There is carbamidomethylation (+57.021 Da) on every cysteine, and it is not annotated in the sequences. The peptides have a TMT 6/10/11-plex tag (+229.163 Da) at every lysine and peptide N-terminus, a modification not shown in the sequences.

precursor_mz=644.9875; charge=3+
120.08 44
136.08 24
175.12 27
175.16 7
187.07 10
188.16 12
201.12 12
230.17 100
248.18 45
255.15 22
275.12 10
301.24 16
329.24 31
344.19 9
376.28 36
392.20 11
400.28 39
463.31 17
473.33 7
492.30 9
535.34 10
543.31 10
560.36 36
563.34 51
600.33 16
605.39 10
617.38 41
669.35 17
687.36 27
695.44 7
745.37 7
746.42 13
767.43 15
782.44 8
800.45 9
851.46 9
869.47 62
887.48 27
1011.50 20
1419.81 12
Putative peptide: VAYFGEDIGM[Oxidation]NVHHV (99%)
PTMs: oxidation on M10; Calculated mass: 1931.9403 Da; Intensity explained: 43%; Bond coverage: 7 of 14; Neutral mass: 1931.941 Da; Termini: one end was not made by the enzyme
Annotation: 120.08 imm F; 136.08 imm Y; 230.17 intact tag; 255.15 y2; 301.24 a1; 329.24 b1; 392.20 y3; 400.28 b2; 535.34 a3; 563.34 b3; 745.37 y7-CH4SO; 767.43 b5; 1011.50 b7

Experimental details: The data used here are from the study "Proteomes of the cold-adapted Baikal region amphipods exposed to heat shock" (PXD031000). Recorded for this sample: organism: Eulimnogammarus verrucosus; material: whole body; mixed conditions: heat shock (24.6 °C, 24 h), control 6 °C before and after exposition, pooled reference. Proteins were subjected to digestion with trypsin. For these measurements the instrument was Q Exactive. The software merged each recognised isotope cluster into one peak at charge 1.